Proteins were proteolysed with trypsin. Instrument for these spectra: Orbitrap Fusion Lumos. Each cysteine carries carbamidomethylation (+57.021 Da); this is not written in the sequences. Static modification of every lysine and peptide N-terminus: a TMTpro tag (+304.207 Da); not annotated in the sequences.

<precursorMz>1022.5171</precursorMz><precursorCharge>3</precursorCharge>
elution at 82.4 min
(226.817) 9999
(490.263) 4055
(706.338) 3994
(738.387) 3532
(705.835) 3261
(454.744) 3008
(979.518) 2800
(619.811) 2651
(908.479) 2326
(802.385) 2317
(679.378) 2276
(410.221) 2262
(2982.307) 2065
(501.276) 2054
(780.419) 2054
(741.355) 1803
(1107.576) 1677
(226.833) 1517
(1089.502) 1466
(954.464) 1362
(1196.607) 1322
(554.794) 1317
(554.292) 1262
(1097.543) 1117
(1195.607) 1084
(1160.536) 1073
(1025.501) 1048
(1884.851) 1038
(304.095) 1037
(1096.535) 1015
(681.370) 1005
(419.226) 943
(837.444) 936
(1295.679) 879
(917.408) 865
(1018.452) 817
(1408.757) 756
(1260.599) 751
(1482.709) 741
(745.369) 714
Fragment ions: 501.276 -> y4; 745.369 -> y6 +PM[+15.9949]; 802.385 -> y7 +G; 917.408 -> y8 +D; 1018.452 -> y9 +T; 1089.502 -> y10 +A; 1160.536 -> y11 +A; 679.378 -> b3 +NM[+15.9949]I; 780.419 -> b4 +T; 837.444 -> b5 +G; 908.479 -> b6 +A; 979.518 -> b7 +A; 1107.576 -> b8 +Q; 681.370 -> y6-64; 738.387 -> y7-64; 954.464 -> y9-64; 1025.501 -> y10-64; 1096.535 -> y11-64; 1195.607 -> y12-64; 304.095 -> int. MDG; 1097.543 -> y11-64+i; 1196.607 -> y12-64+i
Leading candidate: NM[+15.9949]ITGAAQMDGAILVVAATDGPM[+15.9949]PQTR, probability 0.99
PTMs: oxidation on M2 and oxidation on M23
Formula: C122[13C]7H218N34[15N]2O43S3
Precursor error: -0.7 ppm
Intensity explained: 44%
Observed mass: 3064.529 Da